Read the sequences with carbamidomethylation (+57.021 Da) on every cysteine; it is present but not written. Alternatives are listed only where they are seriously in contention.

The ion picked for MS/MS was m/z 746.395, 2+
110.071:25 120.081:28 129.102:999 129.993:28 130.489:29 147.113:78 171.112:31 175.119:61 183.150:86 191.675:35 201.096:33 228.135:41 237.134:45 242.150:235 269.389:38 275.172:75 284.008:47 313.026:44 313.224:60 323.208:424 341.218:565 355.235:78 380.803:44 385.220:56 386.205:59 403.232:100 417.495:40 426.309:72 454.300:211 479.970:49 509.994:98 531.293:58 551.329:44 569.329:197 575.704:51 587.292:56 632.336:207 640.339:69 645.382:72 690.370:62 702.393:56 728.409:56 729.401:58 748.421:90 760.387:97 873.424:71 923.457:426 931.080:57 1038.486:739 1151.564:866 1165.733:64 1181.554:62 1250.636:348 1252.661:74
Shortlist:
  [+42.0106]-AKVLDYQTQQQK, probability 99%
Modified residues: acetylation on the N-terminus; Formula: C65H106N18O22; Calculated mass: 1490.7729 Da; Matched intensity: 76%; Species: Homo sapiens; Neutral mass: 1490.775 Da; Order not shown by the fragments: A1-K2
Fragment assignments: y1 +K (147.113), y2 +Q (275.172), y3 +Q (403.232), y4 +Q (531.293), y5 +T (632.336), y6 +Q (760.387), y7 +Y (923.457), y8 +D (1038.486), y9 +L (1151.564), y10 +V (1250.636), b2 +[+42.0106]-AK (242.150), b3 +V (341.218), b4 +L (454.300), b5 +D (569.329), y1-H2O (129.102), y3-H2O (385.220), y3-NH3 (386.205), b3-H2O (323.208), a3 (313.224), a4 (426.309)

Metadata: The sample under study is from Homo sapiens. Fragment ions were generated by HCD.